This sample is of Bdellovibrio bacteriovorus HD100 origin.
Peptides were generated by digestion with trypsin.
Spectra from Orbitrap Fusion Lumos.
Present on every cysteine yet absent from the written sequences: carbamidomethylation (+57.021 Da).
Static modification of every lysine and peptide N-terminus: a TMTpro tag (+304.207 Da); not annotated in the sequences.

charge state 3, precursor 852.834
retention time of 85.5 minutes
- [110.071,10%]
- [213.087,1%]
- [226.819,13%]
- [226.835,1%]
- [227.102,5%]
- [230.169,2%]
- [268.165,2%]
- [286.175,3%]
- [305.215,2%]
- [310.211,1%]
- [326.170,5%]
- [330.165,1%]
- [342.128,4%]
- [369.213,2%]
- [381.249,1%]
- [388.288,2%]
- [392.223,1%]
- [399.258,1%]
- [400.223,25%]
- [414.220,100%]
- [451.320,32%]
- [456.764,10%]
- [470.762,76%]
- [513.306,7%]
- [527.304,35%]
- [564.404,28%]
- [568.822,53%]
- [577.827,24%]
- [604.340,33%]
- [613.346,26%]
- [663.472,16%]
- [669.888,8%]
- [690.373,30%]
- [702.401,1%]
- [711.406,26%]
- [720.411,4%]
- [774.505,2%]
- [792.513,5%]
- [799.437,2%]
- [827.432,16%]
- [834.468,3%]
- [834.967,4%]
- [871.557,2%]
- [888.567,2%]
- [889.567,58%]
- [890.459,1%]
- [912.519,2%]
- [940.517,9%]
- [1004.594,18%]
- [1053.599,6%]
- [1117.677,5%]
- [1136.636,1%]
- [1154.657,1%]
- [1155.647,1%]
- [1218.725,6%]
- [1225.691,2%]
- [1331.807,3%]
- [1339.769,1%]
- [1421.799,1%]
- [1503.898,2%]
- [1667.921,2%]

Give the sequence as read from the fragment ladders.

Precursor m/z 852.834, charge 3+, neutral mass 2555.480 Da.

With water plus a proton (19.018) as the starting point, the y ladder from the C-terminus reads:
y1 451.320: +432.302 = K(+304.21)
y2 564.404: +113.084 = L/I
y3 663.472: +99.068 = V
y4 792.513: +129.041 = E
y5 889.567: +97.054 = P
y6 1004.594: +115.027 = D
y7 1117.677: +113.083 = L/I
y8 1218.725: +101.048 = T
y9 1331.807: +113.082 = L/I
y11 1503.898: +172.091 = maybe A + T; order not shown
From the end of the y ladder to the whole peptide (MH+): 1052.59 = a gap that this step does not resolve

b ladder (N-terminus first), start = proton (1.007):
b ion 690.373: +689.366 = a gap that this step does not resolve
b ion 827.432: +137.059 = H
b ion 940.517: +113.085 = L/I
b ion 1053.599: +113.082 = L/I
b ion 1154.657: +101.058 = T
b ion 1225.691: +71.034 = A
b ion 1667.921: +442.230 = a gap that this step does not resolve

These steps get as far as {689.366}HLLTALTLDPEVLK, leaving the gaps open. Each L may be isoleucine.

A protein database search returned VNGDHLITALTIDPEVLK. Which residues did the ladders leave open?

- (tmtpro)-VNGD: calculated 689.367, observed 689.366
The whole peptide comes to 2555.482 Da, against 2555.480 measured.

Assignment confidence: near certain, 99%
Explained peaks:
immonium H: 110.071
internal DP: 213.087
internal PE: 227.102
internal ITA-18: 268.165
internal ITA: 286.175
cleaved tag: 305.215
internal IDP: 326.170
internal TID: 330.165
internal DPE: 342.128
internal LITA: 399.258
b5^2+: 414.220
y1: 451.320
b6^2+: 470.762
b7^2+: 527.304
y2: 564.404
b8-18^2+: 568.822
b8^2+: 577.827
b9-18^2+: 604.340
b9^2+: 613.346
y3: 663.472
b10^2+: 669.888
b4: 690.373
b11-18^2+: 711.406
b11^2+: 720.411
y4-18: 774.505
y4: 792.513
a5: 799.437
b5: 827.432
b13^2+: 834.468
b13^2+ 13C: 834.967
y5-18: 871.557
y5: 889.567
a6: 912.519
b6: 940.517
y6: 1004.594
b7: 1053.599
y7: 1117.677
b8-18: 1136.636
b8: 1154.657
y8: 1218.725
b9: 1225.691
y9: 1331.807
b11-18: 1421.799
y11: 1503.898
b13: 1667.921